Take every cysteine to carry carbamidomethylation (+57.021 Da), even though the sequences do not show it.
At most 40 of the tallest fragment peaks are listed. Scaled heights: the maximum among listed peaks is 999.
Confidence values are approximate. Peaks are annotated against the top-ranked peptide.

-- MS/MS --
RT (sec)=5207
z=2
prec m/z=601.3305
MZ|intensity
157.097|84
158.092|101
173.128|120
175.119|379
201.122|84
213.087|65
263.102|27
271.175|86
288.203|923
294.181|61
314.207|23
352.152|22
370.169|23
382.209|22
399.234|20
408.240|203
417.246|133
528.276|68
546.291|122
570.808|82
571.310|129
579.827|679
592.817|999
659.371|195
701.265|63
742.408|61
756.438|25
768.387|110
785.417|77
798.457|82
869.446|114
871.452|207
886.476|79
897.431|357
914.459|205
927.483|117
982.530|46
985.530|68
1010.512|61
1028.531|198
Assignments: 175.119 is y1+, 288.203 is y2+, 417.246 is y3+, 546.291 is y4+, 399.234 is b3+, 528.276 is b4+, 785.417 is b6+, 914.459 is b7+, 158.092 is y1-NH3+, 271.175 is y2-NH3+, 382.209 is b3-NH3+, 768.387 is b6-NH3+, 897.431 is b7-NH3+, 1010.512 is b8-NH3+, 592.817 is parent-NH3++
Top hit: LEREKEEIR
P(correct): 99%
Runners-up: none
Elemental formula: C50H88N16O18 | Theoretical neutral mass: 1200.6463 Da | Mass error: +0.2 ppm | Share of listed intensity explained: 56% | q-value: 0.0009 | Source protein: Actin filament-associated protein 1-like 2 isoform X1 (afap1l2, A0A1S3NH54) | Protein positions: 753-761

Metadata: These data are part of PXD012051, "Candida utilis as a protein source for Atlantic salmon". Taxonomy: Salmo salar. Sample details: material: blood plasma. Digestion was done with trypsin. Which instrument? Q Exactive.